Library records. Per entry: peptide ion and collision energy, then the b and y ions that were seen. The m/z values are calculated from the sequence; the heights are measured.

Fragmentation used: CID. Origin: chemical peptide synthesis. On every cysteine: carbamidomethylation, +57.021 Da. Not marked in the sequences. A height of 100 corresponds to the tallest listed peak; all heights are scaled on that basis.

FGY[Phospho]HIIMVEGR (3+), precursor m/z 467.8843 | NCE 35
175.119=11 <y1>
181.095=1 <y3++>
205.097=2 <b2>
230.629=8 <y4++>
232.140=16 <y2>
293.096=3 <b4++>
296.150=12 <y5++>
349.639=11 <b5++>
352.692=7 <y6++>
361.183=33 <y3>
406.181=38 <b6++>
409.234=8 <y7++>
448.127=12 <b3>
460.251=54 <y4>
471.701=1 <b7++>
521.235=8 <b8++>
585.186=24 <b4>
585.756=12 <b9++>
591.292=100 <y5>
599.278=14 <y9++>
614.267=4 <b10++>
627.789=43 <y10++>
698.270=28 <b5>
704.376=13 <y6>
811.354=15 <b6>
942.394=6 <b7>

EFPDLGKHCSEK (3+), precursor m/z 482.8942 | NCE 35
423.200=36 <y7++>
479.742=18 <y8++>
537.256=27 <y9++>
542.748=18 <b9++>
585.782=100 <y10++>
586.264=73 <b10++>
650.785=9 <b11++>
660.277=9 <y5>

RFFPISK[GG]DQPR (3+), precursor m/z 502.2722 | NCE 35
175.119=9 <y1>
226.126=1 <b3++>
272.172=51 <y2>
274.653=26 <b4++>
304.177=6 <b2>
331.195=3 <b5++>
374.711=6 <b6++>
379.201=38 <y5++>
400.230=47 <y3>
422.717=100 <y6++>
451.245=97 <b3>
479.259=7 <y7++>
495.780=21 <b7++>
515.257=54 <y4>
527.786=12 <y8++>
548.298=5 <b4>
553.293=29 <b8++>
601.320=2 <y9++>
617.322=27 <b9++>
661.382=82 <b5>
674.854=2 <y10++>
748.414=22 <b6>
757.395=15 <y5>
844.427=41 <y6>

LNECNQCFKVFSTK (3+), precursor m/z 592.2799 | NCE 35
228.134=8 <b2>
335.193=2 <y3>
355.216=2 <y6++>
357.177=6 <b3>
428.750=3 <y7++>
482.261=4 <y4>
508.765=6 <y8++>
517.208=2 <b4>
572.795=7 <y9++>
581.329=14 <y5>
629.816=12 <y10++>
709.831=41 <y11++>
774.353=100 <y12++>
814.863=4 <b13++>
831.374=38 <y13++>

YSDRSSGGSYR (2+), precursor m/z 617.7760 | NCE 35
175.119=2 <y1>
251.103=4 <b2>
338.182=4 <y2>
348.651=2 <b6++>
425.214=2 <y3>
435.215=92 <y8++>
482.236=3 <y4>
492.728=7 <y9++>
522.231=13 <b4>
536.244=3 <y10++>
539.257=14 <y5>
609.263=100 <b5>
626.289=12 <y6>
696.295=5 <b6>
713.321=32 <y7>
753.316=4 <b7>
810.338=7 <b8>
897.370=12 <b9>
1060.433=14 <b10>

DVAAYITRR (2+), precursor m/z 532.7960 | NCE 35
175.119=6 <y1>
215.103=6 <b2>
286.140=7 <b3>
354.711=2 <y5++>
357.177=4 <b4>
390.230=5 <y6++>
425.748=11 <y7++>
432.268=3 <y3>
475.283=100 <y8++>
520.240=2 <b5>
545.352=3 <y4>
708.415=3 <y5>
779.452=2 <y6>
850.489=1 <y7>
890.473=9 <b8>

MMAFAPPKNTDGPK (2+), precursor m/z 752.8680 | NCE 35
263.088=4 <b2>
301.187=12 <y3>
334.125=10 <b3>
477.256=11 <y9++>
481.194=3 <b4>
512.775=5 <y10++>
552.231=6 <b5>
586.309=6 <y11++>
621.828=16 <y12++>
631.305=3 <y6>
649.284=1 <b6>
687.348=5 <y13++>
759.400=1 <y7>
856.452=7 <y8>
953.505=100 <y9>
1024.542=17 <y10>
1171.611=4 <y11>
1204.549=17 <b11>
1242.648=3 <y12>

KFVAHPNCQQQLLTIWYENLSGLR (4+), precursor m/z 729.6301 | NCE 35
288.203=3 <y2>
330.195=1 <y6++>
345.224=36 <y3>
404.198=1 <b10+++>
432.257=33 <y4>
446.276=3 <b4>
446.884=3 <b11+++>
476.248=7 <y8++>
477.734=3 <b8++>
484.579=7 <b12+++>
522.273=5 <b13+++>
541.764=2 <b9++>
545.341=11 <y5>
555.956=12 <b14+++>
569.288=16 <y9++>
583.335=5 <b5>
593.651=6 <b15+++>
605.793=3 <b10++>
625.830=4 <y10++>
655.677=35 <b16+++>
659.383=21 <y6>
669.822=17 <b11++>
676.354=8 <y11++>
680.388=4 <b6>
710.031=22 <b17+++>
753.046=6 <b18+++>
782.906=26 <b13++>
788.426=31 <y7>
789.438=14 <y13++>
791.060=17 <b19+++>
794.431=2 <b7>
824.081=58 <y20+++>
828.755=75 <b20+++>
833.430=27 <b14++>
847.760=3 <y21+++>
853.467=10 <y14++>
857.765=100 <b21+++>
876.772=14 <b22+++>
880.783=24 <y22+++>
889.972=88 <b15++>
914.467=25 <b23+++>
917.497=4 <y15++>
929.806=4 <y23+++>
951.489=35 <y8>
954.461=2 <b8>
981.526=2 <y16++>
983.012=43 <b16++>
1064.543=6 <b17++>
1129.065=7 <b18++>
1137.569=24 <y9>
1186.086=15 <b19++>
1250.653=2 <y10>
1314.655=6 <b22++>
1351.700=2 <y11>

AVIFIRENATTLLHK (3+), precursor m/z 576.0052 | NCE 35
171.113=2 <b2>
284.172=4 <y2>
356.721=1 <y6++>
431.265=2 <b4>
449.261=1 <y8++>
472.272=1 <b8++>
507.790=4 <b9++>
510.340=1 <y4>
513.783=6 <y9++>
544.349=2 <b5>
558.314=5 <b10++>
591.833=5 <y10++>
611.388=3 <y5>
648.375=20 <y11++>
712.435=7 <y6>
721.909=36 <y12++>
778.451=100 <y13++>
783.472=1 <y7>
790.451=5 <b14++>
827.986=1 <y14++>
829.493=1 <b7>

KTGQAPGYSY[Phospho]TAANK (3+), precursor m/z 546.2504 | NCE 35
230.150=3 <b2>
243.637=2 <b5++>
261.156=12 <y2>
287.171=4 <b3>
292.164=2 <b6++>
332.193=22 <y3>
374.157=3 <y6++>
402.206=14 <b8++>
403.230=29 <y4>
415.230=15 <b4>
417.673=100 <y7++>
445.722=39 <b9++>
486.267=84 <b5>
499.205=47 <y8++>
504.278=51 <y5>
527.716=13 <y9++>
567.237=72 <b10++>
576.242=95 <y10++>
583.320=1 <b6>
611.761=45 <y11++>
617.761=22 <b11++>
640.341=34 <b7>
653.279=14 <b12++>
675.790=14 <y12++>
688.798=18 <b13++>
704.301=8 <y13++>
745.819=22 <b14++>
747.307=56 <y6>
754.825=4 <y14++>
803.405=51 <b8>
834.339=66 <y7>
890.437=4 <b9>
997.403=2 <y8>
1054.424=3 <y9>
1133.466=3 <b10>
1151.477=1 <y10>

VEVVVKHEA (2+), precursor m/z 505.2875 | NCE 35
219.098=4 <y2>
229.118=60 <b2>
328.187=36 <b3>
341.698=3 <y6++>
356.156=27 <y3>
391.232=97 <y7++>
396.242=7 <b7++>
427.255=25 <b4>
455.753=32 <y8++>
460.764=100 <b8++>
484.251=29 <y4>
526.324=7 <b5>
583.320=45 <y5>
654.419=1 <b6>
682.388=57 <y6>
781.457=63 <y7>
791.477=6 <b7>
910.499=3 <y8>